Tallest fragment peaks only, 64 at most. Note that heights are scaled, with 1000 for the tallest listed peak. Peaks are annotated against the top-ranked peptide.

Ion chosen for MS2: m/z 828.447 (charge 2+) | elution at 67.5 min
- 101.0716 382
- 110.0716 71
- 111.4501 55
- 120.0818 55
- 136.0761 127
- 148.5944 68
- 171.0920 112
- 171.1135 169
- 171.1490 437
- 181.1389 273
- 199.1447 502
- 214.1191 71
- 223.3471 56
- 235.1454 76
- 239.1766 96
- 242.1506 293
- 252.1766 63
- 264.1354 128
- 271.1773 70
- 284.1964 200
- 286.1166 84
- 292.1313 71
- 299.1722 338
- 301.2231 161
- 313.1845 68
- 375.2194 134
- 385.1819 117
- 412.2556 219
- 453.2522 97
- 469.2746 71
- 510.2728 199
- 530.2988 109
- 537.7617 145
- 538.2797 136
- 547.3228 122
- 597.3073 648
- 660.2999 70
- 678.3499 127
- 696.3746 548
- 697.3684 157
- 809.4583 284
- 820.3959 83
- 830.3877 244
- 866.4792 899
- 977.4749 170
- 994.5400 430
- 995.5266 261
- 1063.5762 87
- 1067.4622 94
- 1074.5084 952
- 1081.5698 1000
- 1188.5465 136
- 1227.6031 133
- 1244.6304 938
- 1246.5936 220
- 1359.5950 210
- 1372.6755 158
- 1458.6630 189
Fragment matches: y1 +R(+6.02) 181.1389, y2 +A 252.1766, y4 +SN 453.2522, y5 +G 510.2728, y6 +S 597.3073, y7 +V 696.3746, y8 +L 809.4583, y9 +G 866.4792, y10 +Q 994.5400, y11 +S 1081.5698, y12 +Y 1244.6304, b2 +LG 171.1135, b3 +L 284.1964, b4 +Q 412.2556, y12-NH3 1227.6031, int(LQ) 242.1506, int(QY-CO) 264.1354, int(QY) 292.1313, int(GLQ) 299.1722, immonium Q 101.0716, immonium Y 136.0761
Assignment: LGLQYSQGLVSGSNAR(+6.02)
ID confidence: 99%
Modifications: a heavy SILAC label on R16 | Theoretical neutral mass: 1654.8734 Da | Protein: Translation initiation factor eIF2B subunit delta (EIF2B4, Q9UI10) | Residues: 210-225 | Taxon: Homo sapiens | Neutral mass: 1654.879 Da | Stretches of unproven order: L1-G2, S13-N14

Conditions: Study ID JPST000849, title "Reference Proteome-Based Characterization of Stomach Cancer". Species: Homo sapiens. Gastric cancer cell lysates mixed with a heavy SILAC-labelled reference proteome, digested, peptides fractionated, and fractions analysed by LC-MS/MS on a Q Exactive. Conditions of this sample: strain: SNU-1; material: cells; health: stomach cancer; fraction: fraction 7. Protein cleavage by trypsin. Instrument = Q Exactive; fragmentation = HCD.